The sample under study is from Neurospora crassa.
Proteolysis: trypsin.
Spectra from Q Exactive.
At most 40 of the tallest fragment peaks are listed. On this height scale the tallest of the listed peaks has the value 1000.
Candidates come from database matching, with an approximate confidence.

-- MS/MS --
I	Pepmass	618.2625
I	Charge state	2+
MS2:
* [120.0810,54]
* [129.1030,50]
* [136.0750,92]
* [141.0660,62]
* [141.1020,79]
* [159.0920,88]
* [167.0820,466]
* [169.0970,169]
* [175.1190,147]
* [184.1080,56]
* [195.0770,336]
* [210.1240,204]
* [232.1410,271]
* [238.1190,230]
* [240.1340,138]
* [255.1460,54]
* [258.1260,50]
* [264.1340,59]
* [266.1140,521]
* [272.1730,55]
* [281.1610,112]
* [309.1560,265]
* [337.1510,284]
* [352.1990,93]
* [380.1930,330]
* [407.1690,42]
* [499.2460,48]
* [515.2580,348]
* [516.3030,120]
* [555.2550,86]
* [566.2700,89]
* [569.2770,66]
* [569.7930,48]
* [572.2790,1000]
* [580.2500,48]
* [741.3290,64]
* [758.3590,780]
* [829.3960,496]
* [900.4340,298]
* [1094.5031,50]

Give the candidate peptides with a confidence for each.
AS[Phospho]PAAWGPGEGR [99%]

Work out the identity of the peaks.
175.1190 = y1+, 232.1410 = y2+, 515.2580 = y5+, 572.2790 = y6+, 758.3590 = y7+, 829.3960 = y8+, 900.4340 = y9+, 499.2460 = y10++, 555.2550 = y6-NH3+, 741.3290 = y7-NH3+, 141.0660 = b2-H3PO4+, 238.1190 = b3-H3PO4+, 309.1560 = b4-H3PO4+, 380.1930 = b5-H3PO4+, 566.2700 = b6-H3PO4+, 569.2770 = prec-H3PO4++, 141.1020 = internal PA-CO, 169.0970 = internal PA, 240.1340 = internal PAA, 258.1260 = internal AW, 159.0920 = immonium W

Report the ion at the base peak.
m/z 572.2790 corresponds to y6+, i.e. the last 6 residues (GPGEGR), charge 1+.

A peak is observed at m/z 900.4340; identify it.
The annotation at m/z 900.4340 is y9+, which stands for the last 9 residues (AAWGPGEGR), charge 1+.